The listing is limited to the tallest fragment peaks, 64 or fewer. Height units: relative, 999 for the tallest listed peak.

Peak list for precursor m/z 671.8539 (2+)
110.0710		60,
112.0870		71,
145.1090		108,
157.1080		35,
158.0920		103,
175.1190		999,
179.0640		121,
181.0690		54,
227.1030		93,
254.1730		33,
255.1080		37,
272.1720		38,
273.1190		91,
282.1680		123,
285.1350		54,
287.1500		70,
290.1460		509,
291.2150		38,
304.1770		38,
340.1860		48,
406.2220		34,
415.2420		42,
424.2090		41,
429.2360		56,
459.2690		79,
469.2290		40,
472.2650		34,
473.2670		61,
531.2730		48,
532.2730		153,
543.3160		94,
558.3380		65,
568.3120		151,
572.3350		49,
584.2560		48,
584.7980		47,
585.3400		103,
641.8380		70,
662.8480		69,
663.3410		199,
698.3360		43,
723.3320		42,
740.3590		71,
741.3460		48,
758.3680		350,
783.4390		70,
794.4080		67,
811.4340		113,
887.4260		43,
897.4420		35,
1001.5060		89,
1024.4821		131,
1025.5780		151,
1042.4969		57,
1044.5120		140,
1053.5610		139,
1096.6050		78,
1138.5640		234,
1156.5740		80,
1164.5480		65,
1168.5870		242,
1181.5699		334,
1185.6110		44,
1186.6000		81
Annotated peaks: immonium H = 110.0710 | immonium R-NH3 = 112.0870 | tag ion = 145.1090 | y1-H2O = 157.1080 | y1-NH3 = 158.0920 | y1 = 175.1190 | internal PE = 227.1030 | a1 = 254.1730 | y2-NH3 = 273.1190 | b1 = 282.1680 | y2 = 290.1460 | internal FR = 304.1770 | internal PEL = 340.1860 | b5²⁺ = 406.2220 | b2 = 429.2360 | internal PELE = 469.2290 | y8²⁺ = 531.2730 | y4 = 532.2730 | b3-NH3 = 568.3120 | internal PELED = 584.2560 | b8²⁺ = 584.7980 | b3 = 585.3400 | precursor-H2O²⁺ = 662.8480 | precursor-NH3²⁺ = 663.3410 | y6-H2O = 740.3590 | y6-NH3 = 741.3460 | y6 = 758.3680 | a5 = 783.4390 | b5-NH3 = 794.4080 | b5 = 811.4340 | y7-NH3 = 897.4420 | y8-NH3 = 1044.5120 | b7 = 1053.5610 | b8 = 1168.5870
Putative IDs:
- [iTRAQ4plex]-HFRPELEDR (prob. 0.99)
Modifications: an iTRAQ 4-plex tag on the N-terminus | Elemental formula: C56[13C]3H91N18[15N]O17 | Calculated mass: 1341.6911 Da | Intensity explained: 65% | Bonds covered: 6 of 8 | Organism: Mus musculus | Precursor neutral mass: 1341.693 Da | Residues whose order the peaks leave open: P4-E5, L6-E7

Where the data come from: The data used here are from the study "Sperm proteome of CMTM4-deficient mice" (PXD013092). The sample was prepared from Mus musculus. Sample conditions: material: sperm; itraq mix: Cmtm4 knockout and wild type. The proteins were cleaved with trypsin. Acquired on Q Exactive.